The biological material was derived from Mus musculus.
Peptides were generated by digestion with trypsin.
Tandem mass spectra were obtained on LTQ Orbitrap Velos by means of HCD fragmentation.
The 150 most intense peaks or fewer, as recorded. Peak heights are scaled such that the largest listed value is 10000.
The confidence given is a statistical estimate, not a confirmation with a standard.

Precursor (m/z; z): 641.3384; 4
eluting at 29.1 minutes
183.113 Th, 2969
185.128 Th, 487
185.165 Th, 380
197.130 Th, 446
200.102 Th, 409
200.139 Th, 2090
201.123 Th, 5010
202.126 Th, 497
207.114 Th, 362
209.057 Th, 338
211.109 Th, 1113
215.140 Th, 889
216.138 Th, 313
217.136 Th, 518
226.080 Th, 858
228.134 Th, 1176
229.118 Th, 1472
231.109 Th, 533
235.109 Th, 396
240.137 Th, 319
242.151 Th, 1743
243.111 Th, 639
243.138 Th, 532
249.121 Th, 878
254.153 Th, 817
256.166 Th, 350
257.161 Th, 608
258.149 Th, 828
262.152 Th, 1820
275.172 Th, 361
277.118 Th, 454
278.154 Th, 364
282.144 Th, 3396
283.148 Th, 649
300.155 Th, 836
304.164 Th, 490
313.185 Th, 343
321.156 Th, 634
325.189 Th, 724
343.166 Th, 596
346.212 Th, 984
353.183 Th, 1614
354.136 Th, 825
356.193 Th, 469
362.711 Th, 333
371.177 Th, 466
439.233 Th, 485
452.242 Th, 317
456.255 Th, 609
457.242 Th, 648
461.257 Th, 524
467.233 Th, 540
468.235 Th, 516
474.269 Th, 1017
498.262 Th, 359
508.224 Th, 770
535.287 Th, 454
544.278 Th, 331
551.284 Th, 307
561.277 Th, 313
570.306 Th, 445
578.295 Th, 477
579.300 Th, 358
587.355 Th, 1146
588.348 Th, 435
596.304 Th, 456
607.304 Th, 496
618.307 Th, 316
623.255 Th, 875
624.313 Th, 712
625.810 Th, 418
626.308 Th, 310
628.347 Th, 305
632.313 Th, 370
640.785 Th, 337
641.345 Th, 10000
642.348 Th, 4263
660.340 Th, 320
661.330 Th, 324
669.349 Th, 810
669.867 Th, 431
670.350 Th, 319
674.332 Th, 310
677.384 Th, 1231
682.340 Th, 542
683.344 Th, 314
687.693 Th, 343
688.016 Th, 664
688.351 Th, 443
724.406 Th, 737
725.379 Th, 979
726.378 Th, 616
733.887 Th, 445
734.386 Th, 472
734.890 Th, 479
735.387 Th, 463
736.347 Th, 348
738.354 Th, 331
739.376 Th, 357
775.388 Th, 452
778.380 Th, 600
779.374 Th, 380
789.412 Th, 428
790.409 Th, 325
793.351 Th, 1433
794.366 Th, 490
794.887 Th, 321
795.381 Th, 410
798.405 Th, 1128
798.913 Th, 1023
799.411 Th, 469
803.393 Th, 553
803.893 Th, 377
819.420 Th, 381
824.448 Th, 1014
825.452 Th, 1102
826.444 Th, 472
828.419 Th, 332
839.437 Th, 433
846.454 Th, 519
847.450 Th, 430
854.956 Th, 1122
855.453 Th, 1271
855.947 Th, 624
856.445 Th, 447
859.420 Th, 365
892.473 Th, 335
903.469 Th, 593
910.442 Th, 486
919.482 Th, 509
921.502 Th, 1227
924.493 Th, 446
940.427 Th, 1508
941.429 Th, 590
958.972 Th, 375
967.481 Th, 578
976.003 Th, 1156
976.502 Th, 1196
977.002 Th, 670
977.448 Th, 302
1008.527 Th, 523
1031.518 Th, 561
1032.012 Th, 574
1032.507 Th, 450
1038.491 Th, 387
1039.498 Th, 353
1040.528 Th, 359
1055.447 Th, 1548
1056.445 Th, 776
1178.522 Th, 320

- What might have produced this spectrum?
  1. EVAALQNQLEEGREAVTHLQAQK (0.99)

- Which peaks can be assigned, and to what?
  y2 = 275.172; y3 = 346.212; y4 = 474.269; y5 = 587.355; y6 = 724.406; y6²⁺ = 362.711; y7 = 825.452; y13²⁺ = 733.887; y14²⁺ = 798.405; y15²⁺ = 854.956; y15³⁺ = 570.306; y17²⁺ = 976.003; b2 = 229.118; b3 = 300.155; y2-H2O = 257.161; y2-NH3 = 258.149; y4-H2O = 456.255; y4-NH3 = 457.242; y13-NH3²⁺ = 725.379; y14-H2O²⁺ = 789.412; y15-NH3²⁺ = 846.454; y17-NH3²⁺ = 967.481; y18-NH3²⁺ = 1031.518; b2-H2O = 211.109; b3-H2O = 282.144; b4-H2O = 353.183; b14-H2O²⁺ = 775.388; a2 = 201.123; internal VAA = 242.151; internal AAL = 256.166; internal ALQ = 313.185; internal LQN = 356.193; a2+i = 202.126; b3-H2O+i = 283.148; y13²⁺+i = 734.386; y13²⁺+2i = 734.890; y13²⁺+3i = 735.387; y14²⁺+i = 798.913; y14²⁺+2i = 799.411; y15²⁺+i = 855.453; y15²⁺+2i = 855.947; y15²⁺+3i = 856.445; y17²⁺+i = 976.502; y17²⁺+2i = 977.002; y18-NH3²⁺+i = 1032.012; y18-NH3²⁺+2i = 1032.507

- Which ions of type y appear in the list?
  y2, y3, y4, y5, y6, y7, y13, y14, y15 and y17.

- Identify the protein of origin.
  Filensin (Bfsp1, A2AMT1), residues 215 to 237.